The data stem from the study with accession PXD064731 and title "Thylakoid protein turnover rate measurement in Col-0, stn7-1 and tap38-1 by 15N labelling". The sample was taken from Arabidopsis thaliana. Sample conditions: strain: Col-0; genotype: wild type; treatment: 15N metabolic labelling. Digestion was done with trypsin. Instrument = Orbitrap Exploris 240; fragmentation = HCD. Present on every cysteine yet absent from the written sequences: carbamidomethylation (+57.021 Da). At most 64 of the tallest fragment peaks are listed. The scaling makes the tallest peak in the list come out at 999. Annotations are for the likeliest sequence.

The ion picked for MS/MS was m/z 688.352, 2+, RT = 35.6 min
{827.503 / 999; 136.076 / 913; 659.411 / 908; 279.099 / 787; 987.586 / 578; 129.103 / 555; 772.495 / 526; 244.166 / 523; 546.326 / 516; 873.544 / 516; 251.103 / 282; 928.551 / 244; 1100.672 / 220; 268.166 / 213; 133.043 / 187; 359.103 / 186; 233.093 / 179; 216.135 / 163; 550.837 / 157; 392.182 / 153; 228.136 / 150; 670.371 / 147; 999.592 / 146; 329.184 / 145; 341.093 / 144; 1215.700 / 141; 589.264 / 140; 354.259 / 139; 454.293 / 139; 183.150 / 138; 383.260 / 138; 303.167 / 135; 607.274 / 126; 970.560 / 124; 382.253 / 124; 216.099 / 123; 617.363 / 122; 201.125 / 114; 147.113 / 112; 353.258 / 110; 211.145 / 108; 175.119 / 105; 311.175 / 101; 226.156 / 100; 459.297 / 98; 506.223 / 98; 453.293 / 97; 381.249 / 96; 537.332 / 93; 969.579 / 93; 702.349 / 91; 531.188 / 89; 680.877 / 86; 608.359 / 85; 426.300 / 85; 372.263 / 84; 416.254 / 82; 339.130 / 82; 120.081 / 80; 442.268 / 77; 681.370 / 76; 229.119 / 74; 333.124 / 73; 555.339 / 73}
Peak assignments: 175.119 = y1 +R | 617.363 = y5 | 827.503 = y7 +PI | 928.551 = y8 +T | 999.592 = y9 +A | 359.103 = b3-H2O | 531.188 = b5-H2O | 133.043 = C(cam) immonium
What it could be:
  ESCATPILTQ(deam)VR 80%
  another sequence or form 20%
Neutral mass: 1374.689 Da